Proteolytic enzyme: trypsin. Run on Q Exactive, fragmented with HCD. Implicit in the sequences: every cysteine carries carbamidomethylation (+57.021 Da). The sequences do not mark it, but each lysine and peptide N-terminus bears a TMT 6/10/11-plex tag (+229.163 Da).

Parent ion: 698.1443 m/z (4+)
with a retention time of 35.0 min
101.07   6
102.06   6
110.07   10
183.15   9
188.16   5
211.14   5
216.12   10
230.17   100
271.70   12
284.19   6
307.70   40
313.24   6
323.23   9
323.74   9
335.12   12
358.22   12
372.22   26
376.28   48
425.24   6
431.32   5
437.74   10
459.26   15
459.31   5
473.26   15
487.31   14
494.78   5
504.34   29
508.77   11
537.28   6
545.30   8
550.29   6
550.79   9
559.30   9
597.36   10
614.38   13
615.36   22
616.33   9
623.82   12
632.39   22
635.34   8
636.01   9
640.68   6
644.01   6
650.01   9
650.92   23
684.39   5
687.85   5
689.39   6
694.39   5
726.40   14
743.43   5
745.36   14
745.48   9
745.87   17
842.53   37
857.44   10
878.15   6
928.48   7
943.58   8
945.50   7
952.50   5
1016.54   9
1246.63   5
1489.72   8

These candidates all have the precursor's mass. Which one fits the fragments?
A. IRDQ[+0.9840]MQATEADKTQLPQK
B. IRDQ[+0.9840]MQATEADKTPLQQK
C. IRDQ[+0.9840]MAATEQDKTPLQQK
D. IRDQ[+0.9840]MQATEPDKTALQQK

Candidate C, IRDQ[+0.9840]MAATEQDKTPLQQK. Matched b and y ions stand at 16 for A, 18 for B, 24 for C and 10 for D.

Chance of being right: 99%
Fragment matches: y1 376.28, y2 504.34, y3 632.39, y4 745.48, y5 842.53, y6 943.58, y7++ 650.92, b3 614.38, b3++ 307.70, b4 743.43, b4++ 372.22, b5++ 437.74, b6 945.50, b6++ 473.26, b7 1016.54, b7++ 508.77, b8++ 559.30, b9 1246.63, b9++ 623.82, b10++ 687.85, b11 1489.72, b11++ 745.36, b12+++ 616.33, b13+++ 650.01, y2-NH3 487.31, y3-NH3 615.36, b3-NH3 597.36, b4-NH3 726.40, b5-NH3 857.44, b6-NH3 928.48, b8-H2O++ 550.29, internal PL-CO 183.15, internal PL 211.14, internal KT-CO 431.32, internal KT 459.31, imm(Q) 101.07, imm(E) 102.06, cleaved tag 230.17, b11++ isotope 745.87